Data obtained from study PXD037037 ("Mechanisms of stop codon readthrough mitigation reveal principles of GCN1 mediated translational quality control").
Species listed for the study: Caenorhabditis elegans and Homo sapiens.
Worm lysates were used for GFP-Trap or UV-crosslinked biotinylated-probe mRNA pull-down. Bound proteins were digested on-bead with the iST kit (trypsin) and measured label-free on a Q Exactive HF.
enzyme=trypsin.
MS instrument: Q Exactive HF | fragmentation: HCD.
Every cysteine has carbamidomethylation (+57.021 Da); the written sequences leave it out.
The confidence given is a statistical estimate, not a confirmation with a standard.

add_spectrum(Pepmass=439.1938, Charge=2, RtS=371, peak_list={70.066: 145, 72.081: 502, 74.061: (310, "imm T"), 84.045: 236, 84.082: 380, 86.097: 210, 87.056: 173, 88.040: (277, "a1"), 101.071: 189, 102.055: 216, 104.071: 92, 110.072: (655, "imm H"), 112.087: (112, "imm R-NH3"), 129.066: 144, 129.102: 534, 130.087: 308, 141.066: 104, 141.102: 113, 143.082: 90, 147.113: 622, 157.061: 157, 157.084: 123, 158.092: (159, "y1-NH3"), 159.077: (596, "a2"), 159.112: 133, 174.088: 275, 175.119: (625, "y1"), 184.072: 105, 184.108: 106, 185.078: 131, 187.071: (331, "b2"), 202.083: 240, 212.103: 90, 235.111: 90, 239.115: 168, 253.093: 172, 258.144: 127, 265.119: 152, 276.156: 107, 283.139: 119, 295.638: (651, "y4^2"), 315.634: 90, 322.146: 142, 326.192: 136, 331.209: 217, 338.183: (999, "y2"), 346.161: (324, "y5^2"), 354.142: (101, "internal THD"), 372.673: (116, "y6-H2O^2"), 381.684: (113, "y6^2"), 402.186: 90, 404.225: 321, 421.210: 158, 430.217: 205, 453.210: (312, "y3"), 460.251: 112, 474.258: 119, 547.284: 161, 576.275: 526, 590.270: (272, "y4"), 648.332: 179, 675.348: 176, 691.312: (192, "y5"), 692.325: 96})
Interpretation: DATHDYR
Estimated confidence: 99%
PTMs: none
Calculated monoisotopic mass: 876.3726 Da
Mass error: +0.5 ppm
Bonds covered: 6 of 6
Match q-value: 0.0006
Protein: Amyloid-beta-like protein (apl-1, Q10651)
Protein's organism: Caenorhabditis elegans
Order not shown by the fragments: none